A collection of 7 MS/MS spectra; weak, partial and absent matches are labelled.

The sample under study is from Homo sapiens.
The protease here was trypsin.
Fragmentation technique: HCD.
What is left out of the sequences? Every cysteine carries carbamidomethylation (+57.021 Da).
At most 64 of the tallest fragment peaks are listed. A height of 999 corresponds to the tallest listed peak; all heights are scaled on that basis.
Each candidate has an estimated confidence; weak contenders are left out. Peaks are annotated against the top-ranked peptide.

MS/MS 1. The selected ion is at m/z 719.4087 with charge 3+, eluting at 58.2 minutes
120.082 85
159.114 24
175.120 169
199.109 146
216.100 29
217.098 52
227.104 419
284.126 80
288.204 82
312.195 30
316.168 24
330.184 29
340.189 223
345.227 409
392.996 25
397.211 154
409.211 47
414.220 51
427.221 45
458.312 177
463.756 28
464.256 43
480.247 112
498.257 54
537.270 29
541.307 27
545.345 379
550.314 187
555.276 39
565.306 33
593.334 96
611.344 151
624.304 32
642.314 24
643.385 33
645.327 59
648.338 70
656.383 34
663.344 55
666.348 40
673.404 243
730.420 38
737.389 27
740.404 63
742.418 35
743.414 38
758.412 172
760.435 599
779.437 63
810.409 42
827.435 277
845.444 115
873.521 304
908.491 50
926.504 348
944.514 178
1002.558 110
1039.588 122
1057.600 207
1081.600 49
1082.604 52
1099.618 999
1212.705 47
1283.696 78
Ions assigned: immonium F (120.082); y1 (175.120); PE-CO internal (199.109); SQ internal (216.100); PE internal (227.104); b3 (284.126); y2 (288.204); LPE internal (340.189); y3 (345.227); b4 (397.211); PELS internal (427.221); y4 (458.312); b5-H2O (480.247); b5 (498.257); y10-H2O++ (541.307); y5 (545.345); y10++ (550.314); PELSQ internal (555.276); b6-H2O (593.334); b6 (611.344); PELSQS internal (642.314); y12++ (656.383); y6 (673.404); a7 (730.420); b7-H2O (740.404); y7-NH3 (743.414); b7 (758.412); y7 (760.435); b8-H2O (827.435); b8 (845.444); y8 (873.521); b9-H2O (926.504); b9 (944.514); y9 (1002.558); b10-H2O (1039.588); b10 (1057.600); y10-H2O (1081.600); y10-H2O 13C (1082.604); y10 (1099.618); y11 (1212.705); b12 (1283.696)
Potential peptides: {"PGELTLFSVLPELSQSLGLR": "99%"}

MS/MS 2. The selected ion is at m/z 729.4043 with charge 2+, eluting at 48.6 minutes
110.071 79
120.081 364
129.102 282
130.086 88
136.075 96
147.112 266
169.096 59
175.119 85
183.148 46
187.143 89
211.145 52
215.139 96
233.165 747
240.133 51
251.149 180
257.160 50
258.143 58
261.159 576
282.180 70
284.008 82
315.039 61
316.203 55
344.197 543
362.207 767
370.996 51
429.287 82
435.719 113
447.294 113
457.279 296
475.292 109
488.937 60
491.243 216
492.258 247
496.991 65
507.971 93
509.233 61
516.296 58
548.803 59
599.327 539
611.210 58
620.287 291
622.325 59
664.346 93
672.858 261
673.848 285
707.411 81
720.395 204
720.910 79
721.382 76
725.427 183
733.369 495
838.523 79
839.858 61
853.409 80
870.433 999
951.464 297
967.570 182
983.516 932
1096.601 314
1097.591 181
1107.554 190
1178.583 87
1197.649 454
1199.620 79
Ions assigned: immonium H (110.071); immonium F (120.081); y1-H2O (129.102); y1-NH3 (130.086); y1 (147.112); TI-CO internal (187.143); TI internal (215.139); a2 (233.165); LH internal (251.149); y2-H2O (257.160); y2-NH3 (258.143); b2 (261.159); b3-H2O (344.197); b3 (362.207); y7++ (435.719); a4 (447.294); b4-H2O (457.279); b4 (475.292); y4 (491.243); y8++ (492.258); HLEE internal (509.233); b9++ (548.803); y10++ (599.327); y5 (620.287); y11-NH3++ (664.346); y11++ (672.858); b6-H2O (707.411); prec-H2O++ (720.395); b6 (725.427); y6 (733.369); b7 (838.523); y7-NH3 (853.409); y7 (870.433); b8 (967.570); y8 (983.516); b9 (1096.601); y10 (1197.649)
Potential peptides: {"LFTILHLEESQK": "99%"}

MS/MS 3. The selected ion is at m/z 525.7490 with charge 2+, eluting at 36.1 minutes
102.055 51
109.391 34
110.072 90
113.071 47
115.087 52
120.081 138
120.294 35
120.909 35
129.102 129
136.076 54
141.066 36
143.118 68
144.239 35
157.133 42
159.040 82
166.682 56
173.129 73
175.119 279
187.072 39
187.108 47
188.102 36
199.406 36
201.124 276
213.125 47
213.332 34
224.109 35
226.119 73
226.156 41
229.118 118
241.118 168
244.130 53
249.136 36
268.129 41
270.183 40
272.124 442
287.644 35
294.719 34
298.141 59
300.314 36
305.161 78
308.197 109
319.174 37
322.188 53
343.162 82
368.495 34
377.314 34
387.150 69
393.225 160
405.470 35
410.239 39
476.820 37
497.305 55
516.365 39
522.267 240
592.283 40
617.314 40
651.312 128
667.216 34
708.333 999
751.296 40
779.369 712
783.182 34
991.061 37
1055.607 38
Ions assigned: immonium E (102.055); immonium F (120.081); b1 (159.040); y1 (175.119); GE internal (187.072); a2 (244.130); b2 (272.124); y2-NH3 (305.161); y2 (322.188); b3 (343.162); AGEE internal (387.150); y3 (393.225); y4 (522.267); y5 (651.312); y6 (708.333); y7 (779.369)
Potential peptides: {"(carb)-DLAGEEAFR": "99%"}

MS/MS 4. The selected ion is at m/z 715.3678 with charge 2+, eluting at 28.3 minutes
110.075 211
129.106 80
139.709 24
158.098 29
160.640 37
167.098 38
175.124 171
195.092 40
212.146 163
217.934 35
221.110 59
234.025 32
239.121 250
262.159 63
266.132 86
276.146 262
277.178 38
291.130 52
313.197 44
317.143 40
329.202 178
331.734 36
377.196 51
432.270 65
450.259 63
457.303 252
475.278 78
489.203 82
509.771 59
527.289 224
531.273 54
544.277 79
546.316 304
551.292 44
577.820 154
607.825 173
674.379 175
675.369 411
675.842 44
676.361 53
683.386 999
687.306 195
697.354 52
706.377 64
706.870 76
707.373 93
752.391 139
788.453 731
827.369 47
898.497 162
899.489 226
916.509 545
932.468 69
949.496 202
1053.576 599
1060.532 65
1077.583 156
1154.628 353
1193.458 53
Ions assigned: -
Potential peptides: {"M(ox)KTHQLENGLSR": "60%", "QHSKLLDFDDVL": "5%"}
Another sequence also explains some of the peaks.

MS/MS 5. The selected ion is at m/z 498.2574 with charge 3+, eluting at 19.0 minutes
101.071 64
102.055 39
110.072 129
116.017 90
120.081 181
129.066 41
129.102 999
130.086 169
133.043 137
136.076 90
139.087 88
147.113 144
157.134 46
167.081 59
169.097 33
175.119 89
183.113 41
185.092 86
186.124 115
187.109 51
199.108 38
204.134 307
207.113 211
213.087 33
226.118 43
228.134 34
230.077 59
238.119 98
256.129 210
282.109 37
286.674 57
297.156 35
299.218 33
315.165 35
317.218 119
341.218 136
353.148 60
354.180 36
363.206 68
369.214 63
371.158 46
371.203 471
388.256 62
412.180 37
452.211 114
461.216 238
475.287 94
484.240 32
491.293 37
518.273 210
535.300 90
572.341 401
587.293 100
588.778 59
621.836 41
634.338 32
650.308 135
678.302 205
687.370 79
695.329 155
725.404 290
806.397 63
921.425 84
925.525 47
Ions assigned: b2-NH3++ (120.081); y1-H2O (129.102); y1-NH3 (130.086); immonium C(cam) (133.043); y1 (147.113); PS-H2O internal (167.081); PS internal (185.092); y2-H2O (186.124); y2-NH3 (187.109); y2 (204.134); DP internal (213.087); PSA-H2O internal (238.119); PSA internal (256.129); y6++ (286.674); y3 (317.218); b3-NH3 (354.180); PSAI internal (369.214); DPSA internal (371.158); b3 (371.203); y4 (388.256); b7-H2O++ (452.211); b7++ (461.216); y5 (475.287); b4 (518.273); y6 (572.341); b10++ (588.778); a5 (650.308); b5 (678.302); y7 (687.370); b6 (806.397); b7 (921.425)
Potential peptides: {"RVDFCKDPSAIGK": "99%"}

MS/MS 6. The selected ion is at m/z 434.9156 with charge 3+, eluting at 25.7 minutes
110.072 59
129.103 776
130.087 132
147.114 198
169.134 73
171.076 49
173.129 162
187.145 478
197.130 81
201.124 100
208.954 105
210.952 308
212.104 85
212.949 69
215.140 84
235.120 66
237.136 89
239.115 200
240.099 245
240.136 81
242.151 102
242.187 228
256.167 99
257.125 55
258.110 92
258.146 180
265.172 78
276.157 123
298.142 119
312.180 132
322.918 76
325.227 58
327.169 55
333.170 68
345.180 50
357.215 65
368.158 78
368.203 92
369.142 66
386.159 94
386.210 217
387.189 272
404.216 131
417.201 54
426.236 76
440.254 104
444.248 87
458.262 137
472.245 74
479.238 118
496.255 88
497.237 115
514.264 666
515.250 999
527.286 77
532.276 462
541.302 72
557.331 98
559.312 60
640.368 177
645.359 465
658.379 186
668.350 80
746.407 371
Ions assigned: y1-H2O (129.103); y1-NH3 (130.087); y1 (147.114); TV-CO internal (173.129); TI-CO internal (187.145); TI-H2O internal (197.130); TV internal (201.124); TI internal (215.140); QE-H2O internal (240.099); IQ internal (242.151); b2 (242.187); QQ internal (257.125); QE internal (258.110); y2-H2O (258.146); y2 (276.157); KN(deam)T-H2O internal (327.169); KN(deam)T internal (345.180); b3 (357.215); y3-H2O (386.210); y3-NH3 (387.189); y3 (404.216); N(deam)TVT internal (417.201); b4-H2O (440.254); KN(deam)TV internal (444.248); b4 (458.262); y4-H2O (514.264); y4-NH3 (515.250); y4 (532.276); b5 (557.331); b6-H2O (640.368); y5 (645.359); b6 (658.379); y6 (746.407)
Potential peptides: {"LKN(deam)TVTIQQEK": "99%"}

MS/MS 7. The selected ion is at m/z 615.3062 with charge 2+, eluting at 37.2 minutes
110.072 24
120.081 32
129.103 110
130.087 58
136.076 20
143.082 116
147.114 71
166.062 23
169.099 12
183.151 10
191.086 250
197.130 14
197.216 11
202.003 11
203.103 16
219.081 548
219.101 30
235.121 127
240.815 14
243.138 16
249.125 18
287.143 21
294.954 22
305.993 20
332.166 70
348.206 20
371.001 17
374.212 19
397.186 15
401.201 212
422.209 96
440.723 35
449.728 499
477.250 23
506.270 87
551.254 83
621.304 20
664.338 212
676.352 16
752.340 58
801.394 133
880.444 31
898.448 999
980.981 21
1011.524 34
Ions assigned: immonium H (110.072); y1-H2O (129.103); y1-NH3 (130.087); y1 (147.114); a2 (191.086); b2 (219.081); PH internal (235.121); b3 (332.166); IPH internal (348.206); y7++ (401.201); y4 (422.209); y8-H2O++ (440.723); y8++ (449.728); PHLE internal (477.250); y9++ (506.270); y5 (551.254); PHLESG internal (621.304); y6 (664.338); y7 (801.394); y8-H2O (880.444); y8 (898.448); y9 (1011.524)
Potential peptides: {"SMIPHLESGMK": "99%"}